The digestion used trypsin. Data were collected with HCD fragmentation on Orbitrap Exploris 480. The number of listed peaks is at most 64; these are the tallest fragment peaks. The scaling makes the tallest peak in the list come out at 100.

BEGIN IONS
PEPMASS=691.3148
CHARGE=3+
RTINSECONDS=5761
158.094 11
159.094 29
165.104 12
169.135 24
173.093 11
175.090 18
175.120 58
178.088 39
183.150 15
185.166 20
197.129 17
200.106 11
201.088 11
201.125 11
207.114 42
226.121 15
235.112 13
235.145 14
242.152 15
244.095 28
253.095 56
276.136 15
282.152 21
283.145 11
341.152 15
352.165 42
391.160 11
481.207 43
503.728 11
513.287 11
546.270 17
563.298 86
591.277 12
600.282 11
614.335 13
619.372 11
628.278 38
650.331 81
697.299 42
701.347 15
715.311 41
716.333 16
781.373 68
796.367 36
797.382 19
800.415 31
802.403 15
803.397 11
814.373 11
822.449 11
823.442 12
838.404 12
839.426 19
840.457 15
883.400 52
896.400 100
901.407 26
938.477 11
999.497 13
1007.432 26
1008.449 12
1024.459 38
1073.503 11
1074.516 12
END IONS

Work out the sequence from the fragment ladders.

A neutral mass of 2070.923 Da follows from the precursor at m/z 691.3148 with charge 3+.

y series (read from the C-terminus; start 19.018, water plus a proton):
y1 175.120: +156.102 = R
y 563.298: +388.178 = a stretch that the mass alone does not identify
y 650.331: +87.033 = S
y 781.373: +131.042 = M
y 896.400: +115.027 = D
y 1024.459: +128.059 = Q
Going from the last y ion to the whole peptide (MH+): 1047.47 = a stretch that the mass alone does not identify

From the N-terminus, the b series, with one proton (1.007) as its origin:
b2 253.095: +252.088 = a gap (could be D + H, in either order)
b3 352.165: +99.070 = V
b4 481.207: +129.042 = E
b5 628.278: +147.071 = F
b6 715.311: +87.033 = S
b7 814.373: +99.062 = V
b8 901.407: +87.034 = S

Joining the ladders at b 901.407 and y 1024.459: 147.07 = F

That gives [252.088]VEFSVSFQDMS[388.178]R; these steps do not settle the rest.

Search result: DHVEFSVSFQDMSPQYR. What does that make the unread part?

DH accounts for the 252.088 gap (calc. 252.086).
PQY accounts for the 388.178 gap (calc. 388.175).
The whole peptide comes to 2070.911 Da, against 2070.923 measured.

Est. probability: 99%
Fragment annotation: 896.400 y7+, 563.298 y4+, 650.331 y5+, 781.373 y6+, 175.120 y1+, 253.095 b2+, 883.400 b8-H2O+, 481.207 b4+, 352.165 b3+, 697.299 b6-H2O+, 715.311 b6+, 1024.459 y8+, 628.278 b5+, 796.367 y13++, 244.095 int. QD, 901.407 b8+, 1007.432 y8-NH3+, 282.152 y4++, 546.270 y4-NH3+, 226.121 int. PQ, 276.136 int. FQ, 600.282 a5+, 503.728 y8-H2O++, 158.094 y1-NH3+, 814.373 b7+